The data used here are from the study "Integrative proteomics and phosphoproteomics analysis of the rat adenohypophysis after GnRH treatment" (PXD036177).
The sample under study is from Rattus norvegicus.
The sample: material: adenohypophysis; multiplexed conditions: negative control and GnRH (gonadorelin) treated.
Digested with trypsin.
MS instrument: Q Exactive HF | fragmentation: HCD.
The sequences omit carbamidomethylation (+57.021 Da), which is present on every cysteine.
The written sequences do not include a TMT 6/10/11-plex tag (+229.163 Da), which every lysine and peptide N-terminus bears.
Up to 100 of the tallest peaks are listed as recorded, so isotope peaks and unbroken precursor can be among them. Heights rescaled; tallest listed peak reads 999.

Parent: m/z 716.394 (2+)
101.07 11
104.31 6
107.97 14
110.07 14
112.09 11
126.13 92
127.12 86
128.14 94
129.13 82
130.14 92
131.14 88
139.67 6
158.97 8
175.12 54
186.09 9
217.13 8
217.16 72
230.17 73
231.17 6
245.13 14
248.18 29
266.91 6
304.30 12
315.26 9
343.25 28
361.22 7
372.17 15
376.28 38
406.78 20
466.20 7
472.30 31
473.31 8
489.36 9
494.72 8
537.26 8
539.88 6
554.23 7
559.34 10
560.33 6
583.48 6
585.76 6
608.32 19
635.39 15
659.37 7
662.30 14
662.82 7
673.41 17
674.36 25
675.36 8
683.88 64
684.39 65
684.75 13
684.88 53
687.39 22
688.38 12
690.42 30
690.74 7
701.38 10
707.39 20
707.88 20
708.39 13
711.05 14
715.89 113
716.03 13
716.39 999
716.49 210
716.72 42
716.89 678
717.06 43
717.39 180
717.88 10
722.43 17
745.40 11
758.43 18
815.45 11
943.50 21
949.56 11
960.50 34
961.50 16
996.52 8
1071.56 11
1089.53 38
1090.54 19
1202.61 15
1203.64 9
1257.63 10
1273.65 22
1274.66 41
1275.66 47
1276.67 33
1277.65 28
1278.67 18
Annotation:
m/z 101.07: Q immonium
m/z 112.09: R-17 immonium
m/z 126.13: tag reporter
m/z 127.12: tag reporter
m/z 128.14: tag reporter
m/z 129.13: tag reporter
m/z 130.14: tag reporter
m/z 131.14: tag reporter
m/z 175.12: y1
m/z 230.17: cleaved tag
m/z 231.17: cleaved tag iso1
m/z 245.13: y2-17
m/z 315.26: a1
m/z 343.25: b1
m/z 361.22: y3
m/z 472.30: b2
m/z 559.34: b3
m/z 674.36: y6
m/z 675.36: y6 iso1
m/z 687.39: b4
m/z 707.39: p-18^2
m/z 707.88: p-17^2
m/z 716.39: p^2
m/z 716.89: p^2 iso1
m/z 745.40: y7
m/z 758.43: b5
m/z 815.45: b6
m/z 943.50: b7
m/z 960.50: y9
m/z 961.50: y9 iso1
m/z 1071.56: b8
m/z 1089.53: y10
m/z 1090.54: y10 iso1
Proposed sequence: LESQAGQQVSR
Conf.: 99%
PTMs: only the fixed ones
Theoretical neutral mass: 1430.7680 Da
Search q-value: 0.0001
Protein match: Tuberin (Tsc2, P49816)
Neutral mass: 1430.773 Da